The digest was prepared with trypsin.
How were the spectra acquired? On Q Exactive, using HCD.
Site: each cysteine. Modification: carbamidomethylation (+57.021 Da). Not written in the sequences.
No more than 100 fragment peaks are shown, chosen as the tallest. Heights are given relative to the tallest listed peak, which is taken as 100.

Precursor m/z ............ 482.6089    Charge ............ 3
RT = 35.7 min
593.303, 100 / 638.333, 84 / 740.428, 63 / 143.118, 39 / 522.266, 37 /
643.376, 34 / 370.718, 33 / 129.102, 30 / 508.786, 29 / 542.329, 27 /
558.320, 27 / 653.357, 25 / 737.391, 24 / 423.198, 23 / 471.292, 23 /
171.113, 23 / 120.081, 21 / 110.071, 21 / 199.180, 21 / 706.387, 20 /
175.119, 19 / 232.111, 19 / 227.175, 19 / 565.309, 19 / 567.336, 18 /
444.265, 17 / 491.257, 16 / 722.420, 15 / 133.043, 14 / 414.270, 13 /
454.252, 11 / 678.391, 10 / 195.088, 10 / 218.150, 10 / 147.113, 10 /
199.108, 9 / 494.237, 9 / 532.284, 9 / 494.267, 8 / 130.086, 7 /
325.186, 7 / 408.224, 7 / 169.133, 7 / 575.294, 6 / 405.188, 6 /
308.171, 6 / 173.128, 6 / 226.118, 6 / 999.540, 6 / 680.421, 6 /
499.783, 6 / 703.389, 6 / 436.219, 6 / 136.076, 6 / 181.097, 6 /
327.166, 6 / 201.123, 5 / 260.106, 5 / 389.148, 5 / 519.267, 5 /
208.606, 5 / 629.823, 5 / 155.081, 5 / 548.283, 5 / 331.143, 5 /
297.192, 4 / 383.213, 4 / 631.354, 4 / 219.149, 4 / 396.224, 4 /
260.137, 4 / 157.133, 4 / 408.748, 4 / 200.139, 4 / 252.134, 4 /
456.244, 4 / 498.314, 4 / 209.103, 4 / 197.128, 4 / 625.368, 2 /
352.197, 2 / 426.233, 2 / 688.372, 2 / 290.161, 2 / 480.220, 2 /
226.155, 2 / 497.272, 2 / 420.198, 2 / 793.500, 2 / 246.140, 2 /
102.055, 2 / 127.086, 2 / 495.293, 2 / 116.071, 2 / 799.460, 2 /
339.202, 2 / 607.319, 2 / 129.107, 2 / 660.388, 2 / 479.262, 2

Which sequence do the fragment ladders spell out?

Neutral mass 1444.805 Da (precursor m/z 482.6089, 3+).

In the y series, reading runs from the C-terminus and begins at water plus a proton (19.018):
y1 147.113: +128.095 = K
y2 218.150: +71.037 = A
y4 414.270: +196.120 = a gap that may be P + V (this step gives no order)
y5 471.292: +57.022 = G
y6 542.329: +71.037 = A
y7 643.376: +101.047 = T
y8 740.428: +97.052 = P
The last y ion falls 705.38 short of MH+, which corresponds to an open gap

Series: b; read from: N-terminus; start: a proton (1.007):
b2 195.088: +194.081 = a gap that may be G + H (this step gives no order)
b3 308.171: +113.083 = L/I
b4 423.198: +115.027 = D
b5 522.266: +99.068 = V
b6 593.303: +71.037 = A
b7 706.387: +113.084 = L/I

Putting the steps together: [gap 194.081]LDVALPTAG[gap 196.120]AK. This is not a full sequence. Read L as L or I.

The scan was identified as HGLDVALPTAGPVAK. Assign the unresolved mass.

HG weighs 194.080, for the gap of 194.081.
PV weighs 196.121, for the gap of 196.120.
The whole peptide comes to 1444.804 Da, against 1444.805 measured.

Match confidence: 0.99
Marked peaks: immonium H = 110.071; internal-GP-CO = 127.086; y1-H2O = 129.102; y1-NH3 = 130.086; internal-GL-CO = 143.118; y1 = 147.113; internal-GP = 155.081; internal-PV-CO = 169.133; internal-GL = 171.113; internal-PT-H2O = 181.097; b2 = 195.088; internal-PV = 197.128; internal-PT = 199.108; y2-H2O = 200.139; y2-NH3 = 201.123; y2 = 218.150; internal-AGP = 226.118; b3-H2O = 290.161; b3 = 308.171; internal-AGPV = 325.186; internal-PTAG = 327.166; y8(2+) = 370.718; b4-H2O = 405.188; y4 = 414.270; b4 = 423.198; y5 = 471.292; b10-H2O(2+) = 479.262; b5 = 522.266; y6 = 542.329; b12(2+) = 565.309; b6-H2O = 575.294; b6 = 593.303; y7-H2O = 625.368; y7 = 643.376; a7 = 678.391; b7-H2O = 688.372; b7 = 706.387; y8-H2O = 722.420; y8 = 740.428